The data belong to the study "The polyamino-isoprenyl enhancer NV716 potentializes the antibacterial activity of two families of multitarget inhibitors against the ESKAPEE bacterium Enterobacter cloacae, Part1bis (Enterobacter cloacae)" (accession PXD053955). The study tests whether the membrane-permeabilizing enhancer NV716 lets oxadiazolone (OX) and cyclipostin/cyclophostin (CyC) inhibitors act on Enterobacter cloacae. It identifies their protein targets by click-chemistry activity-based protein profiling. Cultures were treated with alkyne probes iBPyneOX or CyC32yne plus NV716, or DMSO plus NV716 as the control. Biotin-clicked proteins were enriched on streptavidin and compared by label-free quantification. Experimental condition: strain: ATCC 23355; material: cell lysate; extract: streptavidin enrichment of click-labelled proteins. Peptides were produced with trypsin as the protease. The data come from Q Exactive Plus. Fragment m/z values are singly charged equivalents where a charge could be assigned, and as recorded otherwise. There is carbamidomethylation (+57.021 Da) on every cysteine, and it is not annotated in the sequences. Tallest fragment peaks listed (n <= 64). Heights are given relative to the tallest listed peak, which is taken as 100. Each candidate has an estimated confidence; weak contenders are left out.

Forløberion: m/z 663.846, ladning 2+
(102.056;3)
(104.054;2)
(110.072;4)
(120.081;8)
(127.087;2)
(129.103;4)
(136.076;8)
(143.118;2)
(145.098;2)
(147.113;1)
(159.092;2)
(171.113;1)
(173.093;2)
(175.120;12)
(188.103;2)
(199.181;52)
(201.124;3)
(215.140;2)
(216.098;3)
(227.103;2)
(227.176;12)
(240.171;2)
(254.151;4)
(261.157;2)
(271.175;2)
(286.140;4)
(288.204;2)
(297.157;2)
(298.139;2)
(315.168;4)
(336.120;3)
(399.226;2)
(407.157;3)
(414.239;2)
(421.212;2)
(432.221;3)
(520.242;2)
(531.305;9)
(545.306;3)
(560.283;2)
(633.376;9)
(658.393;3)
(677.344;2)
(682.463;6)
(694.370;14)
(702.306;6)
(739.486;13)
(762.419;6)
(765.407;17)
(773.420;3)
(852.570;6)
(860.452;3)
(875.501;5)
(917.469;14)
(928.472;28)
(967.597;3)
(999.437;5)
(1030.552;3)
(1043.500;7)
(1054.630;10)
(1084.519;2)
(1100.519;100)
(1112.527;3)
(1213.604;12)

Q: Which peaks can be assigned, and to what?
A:
| m/z | ion |
|---|---|
| 1100.519 | y9 |
| 199.181 | a2 |
| 928.472 | y7 |
| 765.407 | y6 |
| 694.370 | y5 |
| 1213.604 | y10 |
| 175.120 | y1 |
| 227.176 | b2 |
| 531.305 | y4 |
| 136.076 | imm Y |
| 1043.500 | y8 |
| 286.140 | int IGD |
| 407.157 | int GDYA |
| 336.120 | int GDY |
| 159.092 | imm W |
| 399.226 | b4 |
| 677.344 | y5-NH3 |
| 271.175 | y2-NH3 |
| 143.118 | int IG-CO |
| 288.204 | y2 |
| 171.113 | int IG |

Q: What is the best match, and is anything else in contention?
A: {"IIGDYAYGWLR": "99%"}